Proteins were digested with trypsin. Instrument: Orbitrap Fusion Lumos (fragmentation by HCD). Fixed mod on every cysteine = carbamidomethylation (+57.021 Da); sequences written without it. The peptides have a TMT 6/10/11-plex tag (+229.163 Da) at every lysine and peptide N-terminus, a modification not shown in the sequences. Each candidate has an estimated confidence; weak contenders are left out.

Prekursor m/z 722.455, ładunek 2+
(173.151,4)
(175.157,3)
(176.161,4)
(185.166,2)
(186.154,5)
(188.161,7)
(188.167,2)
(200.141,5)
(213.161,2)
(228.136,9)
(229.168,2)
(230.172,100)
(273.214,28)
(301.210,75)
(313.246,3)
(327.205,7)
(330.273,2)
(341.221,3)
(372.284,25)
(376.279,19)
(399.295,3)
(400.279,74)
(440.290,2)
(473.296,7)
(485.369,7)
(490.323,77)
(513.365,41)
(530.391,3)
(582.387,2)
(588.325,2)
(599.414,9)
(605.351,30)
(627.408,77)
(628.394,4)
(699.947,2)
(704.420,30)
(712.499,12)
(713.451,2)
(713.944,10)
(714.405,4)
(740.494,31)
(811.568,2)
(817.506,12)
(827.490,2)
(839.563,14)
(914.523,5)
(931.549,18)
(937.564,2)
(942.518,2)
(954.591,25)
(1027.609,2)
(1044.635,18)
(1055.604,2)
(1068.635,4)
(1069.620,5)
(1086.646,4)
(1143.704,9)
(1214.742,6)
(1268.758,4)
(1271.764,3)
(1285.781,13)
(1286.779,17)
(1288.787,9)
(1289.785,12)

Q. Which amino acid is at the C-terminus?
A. Lysine [K].

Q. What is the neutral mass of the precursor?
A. Taking the proton mass 1.00728 off the m/z and then multiplying by 2 gives 1442.895 Da.

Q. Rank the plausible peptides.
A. AVLNIVDNK
Confidence: almost certain

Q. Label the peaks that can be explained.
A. 185.166 is int(VL-CO), 200.141 is int(LN-CO), 213.161 is int(VL), 228.136 is int(LN), 230.172 is whole tag, 273.214 is a1+, 301.210 is b1+, 327.205 is int(VLN), 341.221 is int(LNI), 372.284 is a2+, 376.279 is y1+, 400.279 is b2+, 440.290 is int(VLNI), 473.296 is y2-NH3+, 485.369 is a3+, 490.323 is y2+, 513.365 is b3+, 588.325 is y3-NH3+, 599.414 is a4+, 605.351 is y3+, 627.408 is b4+, 704.420 is y4+, 712.499 is a5+, 713.451 is prec-H2O++, 713.944 is prec-NH3++, 740.494 is b5+, 811.568 is a6+, 817.506 is y5+, 839.563 is b6+, 914.523 is y6-NH3+, 931.549 is y6+, 937.564 is b7-NH3+, 954.591 is b7+, 1027.609 is y7-NH3+, 1044.635 is y7+, 1068.635 is b8+, 1143.704 is y8+

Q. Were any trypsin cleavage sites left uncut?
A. Missed cleavages: none.

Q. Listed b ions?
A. b1, b2, b3, b4, b5, b6, b7 and b8.